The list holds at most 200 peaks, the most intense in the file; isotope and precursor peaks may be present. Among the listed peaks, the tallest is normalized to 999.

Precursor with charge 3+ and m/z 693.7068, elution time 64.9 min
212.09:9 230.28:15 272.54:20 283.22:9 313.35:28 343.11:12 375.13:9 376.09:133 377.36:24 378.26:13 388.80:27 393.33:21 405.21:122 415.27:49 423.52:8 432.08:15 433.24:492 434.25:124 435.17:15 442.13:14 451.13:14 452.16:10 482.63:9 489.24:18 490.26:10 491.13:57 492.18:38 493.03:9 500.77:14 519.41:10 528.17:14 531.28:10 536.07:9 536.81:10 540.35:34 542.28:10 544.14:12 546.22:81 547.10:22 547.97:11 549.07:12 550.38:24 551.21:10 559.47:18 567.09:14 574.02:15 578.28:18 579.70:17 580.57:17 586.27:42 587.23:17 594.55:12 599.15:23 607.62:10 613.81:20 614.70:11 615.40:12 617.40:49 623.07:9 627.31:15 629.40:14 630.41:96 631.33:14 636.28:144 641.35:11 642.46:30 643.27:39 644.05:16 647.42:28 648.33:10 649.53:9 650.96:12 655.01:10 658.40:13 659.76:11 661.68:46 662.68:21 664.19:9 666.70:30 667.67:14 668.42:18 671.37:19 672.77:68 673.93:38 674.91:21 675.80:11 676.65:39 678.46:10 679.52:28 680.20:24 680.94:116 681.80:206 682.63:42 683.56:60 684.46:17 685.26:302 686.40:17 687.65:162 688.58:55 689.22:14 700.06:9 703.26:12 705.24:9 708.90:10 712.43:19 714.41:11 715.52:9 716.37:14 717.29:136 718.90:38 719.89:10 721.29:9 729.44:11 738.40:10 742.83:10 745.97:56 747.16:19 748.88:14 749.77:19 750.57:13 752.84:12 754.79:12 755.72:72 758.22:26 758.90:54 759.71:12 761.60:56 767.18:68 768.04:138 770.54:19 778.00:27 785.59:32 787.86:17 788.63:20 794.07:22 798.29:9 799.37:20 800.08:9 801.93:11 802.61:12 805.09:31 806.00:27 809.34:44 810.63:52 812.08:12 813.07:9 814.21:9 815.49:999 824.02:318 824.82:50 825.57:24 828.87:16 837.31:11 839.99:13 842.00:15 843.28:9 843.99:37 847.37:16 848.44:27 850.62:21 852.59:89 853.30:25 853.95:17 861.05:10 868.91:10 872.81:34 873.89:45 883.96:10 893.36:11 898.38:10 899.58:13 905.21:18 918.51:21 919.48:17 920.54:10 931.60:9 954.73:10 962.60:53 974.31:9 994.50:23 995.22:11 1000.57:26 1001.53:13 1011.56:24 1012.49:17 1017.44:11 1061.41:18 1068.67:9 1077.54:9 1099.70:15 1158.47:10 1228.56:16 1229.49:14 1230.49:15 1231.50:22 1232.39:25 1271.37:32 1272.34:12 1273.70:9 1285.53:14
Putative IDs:
1. (tmt)-AETVSPGEVDAM(ox)TLGK(tmt) (confidence 99%)
Calculated monoisotopic mass: 2078.0971 Da | Precursor error: +0.7 ppm | Intensity explained: 27% | Cleavages seen: 6 of 15 | Protein: G protein-regulated inducer of neurite outgrowth 1 (Gprin1, Q3UNH4) | Organism: Mus musculus | Neutral mass: 2078.099 Da
Annotated peaks: 376.09 (y1), 433.24 (y2), 546.22 (y3), 647.42 (y4), 540.35 (y8^2+), 681.80 (y11^2+), 717.29 (b5), 1000.57 (b8), 824.02 (b14^2+), 852.59 (b15^2+), 630.41 (b4 or y4-NH3), 687.65 (parent-H2O^3+), 434.25 (y2 isotope), 547.10 (y3 isotope), 648.33 (y4 isotope), 1001.53 (b8 isotope)

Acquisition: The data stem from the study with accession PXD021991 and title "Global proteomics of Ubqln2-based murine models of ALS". The study covers Homo sapiens and Mus musculus. Experimental condition: material: hippocampus; tmt channels: Ubqln2 knockout and wild type littermates mixed; method: TMT10-plex SPS-MS3, Orbitrap Fusion; fraction: 1. Cleavage enzyme: trypsin. Acquired with CID fragmentation. Expect fragment mass errors of up to 0.5 m/z.